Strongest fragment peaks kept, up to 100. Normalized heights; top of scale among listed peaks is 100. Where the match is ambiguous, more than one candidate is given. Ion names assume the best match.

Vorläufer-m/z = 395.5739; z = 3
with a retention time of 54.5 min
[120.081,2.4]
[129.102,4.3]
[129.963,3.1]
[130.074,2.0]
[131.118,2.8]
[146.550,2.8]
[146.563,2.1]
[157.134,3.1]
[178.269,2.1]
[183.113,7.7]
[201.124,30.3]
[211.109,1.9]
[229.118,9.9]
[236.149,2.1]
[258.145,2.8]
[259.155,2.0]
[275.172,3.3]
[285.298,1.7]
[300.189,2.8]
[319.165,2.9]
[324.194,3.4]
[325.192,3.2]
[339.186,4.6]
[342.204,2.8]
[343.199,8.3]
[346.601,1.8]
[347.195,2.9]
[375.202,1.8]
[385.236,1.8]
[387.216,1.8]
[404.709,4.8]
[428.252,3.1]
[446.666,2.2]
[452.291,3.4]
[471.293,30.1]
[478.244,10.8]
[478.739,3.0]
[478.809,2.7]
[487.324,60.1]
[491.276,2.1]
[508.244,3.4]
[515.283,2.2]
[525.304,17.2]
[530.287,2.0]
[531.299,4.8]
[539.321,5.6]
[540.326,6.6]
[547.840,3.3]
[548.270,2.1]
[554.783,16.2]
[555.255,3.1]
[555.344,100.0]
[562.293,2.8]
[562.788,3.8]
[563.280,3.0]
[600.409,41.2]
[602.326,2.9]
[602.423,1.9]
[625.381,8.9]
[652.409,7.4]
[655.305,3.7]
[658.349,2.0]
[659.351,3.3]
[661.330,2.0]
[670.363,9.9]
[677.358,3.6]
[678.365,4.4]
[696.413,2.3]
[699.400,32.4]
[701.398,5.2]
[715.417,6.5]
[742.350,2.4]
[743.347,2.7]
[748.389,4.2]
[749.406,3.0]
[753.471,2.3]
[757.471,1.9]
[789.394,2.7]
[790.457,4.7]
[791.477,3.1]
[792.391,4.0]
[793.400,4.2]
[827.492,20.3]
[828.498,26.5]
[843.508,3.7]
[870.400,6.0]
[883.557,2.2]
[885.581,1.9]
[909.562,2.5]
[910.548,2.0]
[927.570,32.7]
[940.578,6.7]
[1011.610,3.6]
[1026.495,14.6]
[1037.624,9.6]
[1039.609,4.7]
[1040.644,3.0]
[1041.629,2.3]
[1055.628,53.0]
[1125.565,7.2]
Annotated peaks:
129.102 y1-H2O
201.124 a2
211.109 b2-H2O
229.118 b2
236.149 y4++
258.145 y2-NH3
259.155 z2
275.172 y2
324.194 b3-H2O
342.204 b3
452.291 b4-H2O
471.293 y4
487.324 c4
600.409 c5
602.326 y5
696.413 b6-H2O
699.400 z6
715.417 y6
827.492 z7
828.498 c7
843.508 y7
910.548 b8
927.570 c8
940.578 z8
1055.628 c9
Suggested sequence: EVLKIMPVQK - 0.99
Modifications: none
Calculated monoisotopic mass: 1183.6999 Da
Share of listed intensity explained: 48%
Cleavages seen: 8 of 9
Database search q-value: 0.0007
From protein: Small ribosomal subunit protein uS5 (RPS2, P15880)
Position in protein: 105-114
Neutral mass: 1183.700 Da
Stretches of unproven order: E1-V2

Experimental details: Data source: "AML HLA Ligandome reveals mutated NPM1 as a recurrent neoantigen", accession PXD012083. Sample organism: Homo sapiens. Sample details: clinical group: acute myeloid leukemia; extract: HLA-bound peptides (immunoprecipitation). The peptides under study were measured in the absence of a protease digestion step. Method used for fragmentation: EThcD.